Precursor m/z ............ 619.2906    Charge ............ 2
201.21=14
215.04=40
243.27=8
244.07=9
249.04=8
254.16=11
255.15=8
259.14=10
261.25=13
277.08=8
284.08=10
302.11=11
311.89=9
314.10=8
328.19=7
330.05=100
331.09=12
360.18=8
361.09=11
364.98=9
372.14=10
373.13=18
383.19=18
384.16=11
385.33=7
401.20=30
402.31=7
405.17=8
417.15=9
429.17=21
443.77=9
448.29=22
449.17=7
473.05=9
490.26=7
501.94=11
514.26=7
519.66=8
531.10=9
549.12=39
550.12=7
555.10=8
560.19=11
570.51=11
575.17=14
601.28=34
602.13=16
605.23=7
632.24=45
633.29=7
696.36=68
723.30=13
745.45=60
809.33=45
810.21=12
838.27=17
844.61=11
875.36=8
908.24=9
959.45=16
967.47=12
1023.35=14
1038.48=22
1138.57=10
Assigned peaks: b3 = 330.05, y6 = 696.36, y7 = 809.33, b2 = 215.04, y5 = 549.12, a4 = 401.20, y4 = 448.29, b4 = 429.17, y9 = 1023.35, y7 M+1 = 810.21, y3 = 361.09, a3 = 302.11, y10 = 1138.57, y5-H2O = 531.10, y8 = 908.24, y7²⁺ = 405.17, a5 = 514.26, y4 M+1 = 449.17, y5 M+1 = 550.12
Match: VDDVIM(ox)TSGER
Conf.: very high
Close rivals: none close
Formula: C49H84N14O21S
Monoisotopic mass: 1236.5656 Da
Explained intensity: 44%
Cleavages seen: 8 of 10
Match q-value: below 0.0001
Source protein: Acetyl-coenzyme A synthetase (acsA, P39062)
Location: 456-466
Neutral mass: 1236.567 Da

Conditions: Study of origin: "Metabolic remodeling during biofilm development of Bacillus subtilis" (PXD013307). The specimen is from Bacillus subtilis subsp. subtilis NCIB 3610 = ATCC 6051 = DSM 10. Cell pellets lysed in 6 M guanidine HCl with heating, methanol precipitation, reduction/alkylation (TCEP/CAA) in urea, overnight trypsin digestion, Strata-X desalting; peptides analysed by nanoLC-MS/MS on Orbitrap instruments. Sample conditions: strain: NCIB 3610; material: pellicle biofilm cells; time: 28 h. The peptides come from proteins digested with trypsin. The fragmentation method was HCD. Low-resolution MS/MS; allow 0.5 m/z on fragment masses.